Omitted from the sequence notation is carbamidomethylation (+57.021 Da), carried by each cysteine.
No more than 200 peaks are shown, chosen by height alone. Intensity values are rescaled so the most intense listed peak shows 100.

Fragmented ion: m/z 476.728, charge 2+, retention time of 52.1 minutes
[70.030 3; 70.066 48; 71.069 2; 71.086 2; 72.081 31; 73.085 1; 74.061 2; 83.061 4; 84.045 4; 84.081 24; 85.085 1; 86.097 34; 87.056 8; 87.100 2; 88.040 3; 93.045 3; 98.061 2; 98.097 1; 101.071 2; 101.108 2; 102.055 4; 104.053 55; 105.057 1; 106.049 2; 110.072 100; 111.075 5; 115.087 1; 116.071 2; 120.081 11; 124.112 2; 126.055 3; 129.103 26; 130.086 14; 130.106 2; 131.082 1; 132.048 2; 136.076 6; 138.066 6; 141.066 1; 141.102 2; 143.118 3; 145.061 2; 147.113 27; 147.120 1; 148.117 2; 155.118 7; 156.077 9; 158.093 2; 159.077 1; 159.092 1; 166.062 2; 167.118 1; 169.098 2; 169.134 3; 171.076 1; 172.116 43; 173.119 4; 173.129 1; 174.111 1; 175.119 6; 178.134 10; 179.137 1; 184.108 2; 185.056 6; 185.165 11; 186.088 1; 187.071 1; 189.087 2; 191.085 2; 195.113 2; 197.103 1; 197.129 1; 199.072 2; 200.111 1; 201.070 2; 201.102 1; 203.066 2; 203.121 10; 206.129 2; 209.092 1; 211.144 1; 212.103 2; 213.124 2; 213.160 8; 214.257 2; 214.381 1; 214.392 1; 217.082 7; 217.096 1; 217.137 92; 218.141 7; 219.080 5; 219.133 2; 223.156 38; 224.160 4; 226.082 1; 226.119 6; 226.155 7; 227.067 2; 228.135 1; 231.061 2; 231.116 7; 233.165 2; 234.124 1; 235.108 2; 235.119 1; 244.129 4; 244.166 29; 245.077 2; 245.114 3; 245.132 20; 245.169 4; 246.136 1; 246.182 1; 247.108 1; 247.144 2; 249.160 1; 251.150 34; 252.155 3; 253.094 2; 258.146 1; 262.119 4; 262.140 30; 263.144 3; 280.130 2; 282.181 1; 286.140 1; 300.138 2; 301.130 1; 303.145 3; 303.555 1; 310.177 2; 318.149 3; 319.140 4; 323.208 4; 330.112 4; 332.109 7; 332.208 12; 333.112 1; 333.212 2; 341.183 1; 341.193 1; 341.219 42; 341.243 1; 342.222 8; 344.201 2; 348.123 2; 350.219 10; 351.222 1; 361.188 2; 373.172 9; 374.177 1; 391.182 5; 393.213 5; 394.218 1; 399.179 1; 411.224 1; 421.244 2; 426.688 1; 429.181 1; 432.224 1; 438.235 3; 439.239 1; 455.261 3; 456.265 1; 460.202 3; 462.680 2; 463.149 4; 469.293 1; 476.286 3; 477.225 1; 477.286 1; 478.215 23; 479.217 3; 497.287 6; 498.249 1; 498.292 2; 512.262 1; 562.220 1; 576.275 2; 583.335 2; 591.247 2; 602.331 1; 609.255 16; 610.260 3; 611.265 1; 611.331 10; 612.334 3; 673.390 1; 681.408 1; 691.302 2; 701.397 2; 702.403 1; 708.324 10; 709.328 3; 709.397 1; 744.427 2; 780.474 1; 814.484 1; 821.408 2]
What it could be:
1. MLVMSEDK (prob. 99%)
Theoretical neutral mass: 951.4405 Da
Intensity explained: 38%
Bonds covered: 6 of 7
From protein: Probable acetyl-CoA acyltransferase (SAV0354, Q99WM3)
Position in protein: 257-264
Taxon: Staphylococcus aureus
Stretches of unproven order: M4-S5
Peak labels: a2 217.137, imm M 104.053, imm L/I 86.097, imm V 72.081, y2 262.140, y1 147.113, y1-H2O 129.103, imm K-NH3 84.081, b2 245.132, y5 609.255, y1-NH3 130.086, y6 708.324, y3-H2O 373.172, internal SED 332.109, a2 13C 218.141, y3 391.182, imm E-H2O 84.045, y2-H2O 244.129, imm E 102.055, internal MSE-H2O 330.112, internal MSED 463.149, y6 13C 709.328, internal VMS 318.149, imm D 88.040, y4-H2O 460.202, y2 13C 263.144, y5 13C 610.260, y2-NH3 245.114, imm K 101.108, b3 344.201, y1 13C 148.117, y1-H2O 13C 130.106, internal MSE 348.123, y7 821.408, y5-H2O 591.247, imm L/I 13C 87.100, internal VMS-H2O 300.138, imm V 13C 73.085, imm K-NH3 13C 85.085, b2 13C 246.136, imm M 13C 105.057, y3-H2O 13C 374.177, internal SED 13C 333.112, y5 13C2 611.265

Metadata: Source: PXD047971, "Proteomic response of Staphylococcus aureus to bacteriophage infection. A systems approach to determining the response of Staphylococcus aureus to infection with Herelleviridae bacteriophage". Sample organism: Staphylococcus aureus. The study asks how a phage-resistant clinical Staphylococcus aureus strain of sequence type 239 responds to infection with a Herelleviridae phage. Exponential cultures were either infected with phage vB_SauM-515A1 at MOI 10 or left uninfected for 30 min, in three biological replicates, and analysed by proteomics alongside transcriptomics. The sample: strain: SA191REV (sequence type 239); material: cells; medium: LB. The proteins had been digested by trypsin. The mass spectrometer used for acquisition was Q Exactive HF.